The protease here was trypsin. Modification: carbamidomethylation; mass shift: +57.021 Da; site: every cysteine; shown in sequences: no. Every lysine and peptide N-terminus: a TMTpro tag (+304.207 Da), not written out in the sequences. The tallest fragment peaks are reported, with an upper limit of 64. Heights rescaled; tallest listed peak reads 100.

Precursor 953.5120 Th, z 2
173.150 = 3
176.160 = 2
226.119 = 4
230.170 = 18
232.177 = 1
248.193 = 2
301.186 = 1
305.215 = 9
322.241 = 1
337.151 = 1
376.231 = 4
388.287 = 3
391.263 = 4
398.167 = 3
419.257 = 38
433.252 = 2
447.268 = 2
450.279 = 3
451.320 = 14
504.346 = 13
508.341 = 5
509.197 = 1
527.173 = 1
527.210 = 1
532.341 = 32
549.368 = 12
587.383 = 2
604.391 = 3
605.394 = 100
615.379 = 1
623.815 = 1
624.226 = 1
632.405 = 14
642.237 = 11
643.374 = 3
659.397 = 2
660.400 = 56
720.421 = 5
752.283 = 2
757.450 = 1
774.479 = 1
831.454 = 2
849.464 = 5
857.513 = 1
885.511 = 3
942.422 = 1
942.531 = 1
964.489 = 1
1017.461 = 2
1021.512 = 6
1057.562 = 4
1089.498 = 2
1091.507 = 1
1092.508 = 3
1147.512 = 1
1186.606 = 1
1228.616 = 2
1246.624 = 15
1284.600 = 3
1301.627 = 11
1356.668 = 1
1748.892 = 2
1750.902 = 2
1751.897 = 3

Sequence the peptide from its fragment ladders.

For the precursor at m/z 953.5120 in charge state 2+, the neutral mass is 1905.009 Da.

Take water plus a proton (19.018) as the start and read the y series from the C-terminus:
y1 451.320: +432.302 = K(+304.21)
y2 508.341: +57.021 = G
y3 605.394: +97.053 = P
y4 720.421: +115.027 = D
y5 849.464: +129.043 = E
y6 964.489: +115.025 = D
y7 1021.512: +57.023 = G
y9 1246.624: +225.112 = possibly P + Q
Taking the last y ion from MH+ leaves 659.39 = a gap, not read here

b ions: N-terminus first, starting mass one proton (1.007):
b1 419.257: +418.250 = N with the terminal +304.21
b2 532.341: +113.084 = L/I
b3 660.400: +128.059 = Q
b4 757.450: +97.050 = P
b5 885.511: +128.061 = Q
b6 942.531: +57.020 = G
b7 1057.562: +115.031 = D
b8 1186.606: +129.044 = E
b9 1301.627: +115.021 = D
Remainder from the last b ion to MH+ minus water: 586.38 = a gap, not read here

Spectrum assigned to NLQPQGDEDPGK (calc. 1905.009 Da). These steps cannot tell L from I.

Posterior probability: 99%
Annotated peaks: y(1) +K (451.320), y(2) +G (508.341), y(3) +P (605.394), y(4) +D (720.421), y(5) +E (849.464), y(6) +D (964.489), y(7) +G (1021.512), y(9) +PQ (1246.624), y(9)++ (623.815), b(1) +N (419.257), b(2) +L (532.341), b(3) +Q (660.400), b(4) +P (757.450), b(5) +Q (885.511), b(6) +G (942.531), b(7) +D (1057.562), b(8) +E (1186.606), b(9) +D (1301.627), y(3)-H2O (587.383), y(5)-H2O (831.454), y(9)-H2O (1228.616), y(10)-H2O (1356.668), b(3)-NH3 (643.374), b(9)-NH3 (1284.600), a(1) (391.263), a(2) (504.346), a(3) (632.405), a(5) (857.513), int(QP) (226.119), int(PQGD) (398.167), int(PQGDE) (527.210), int(PQGDED) (642.237), tag ion (305.215)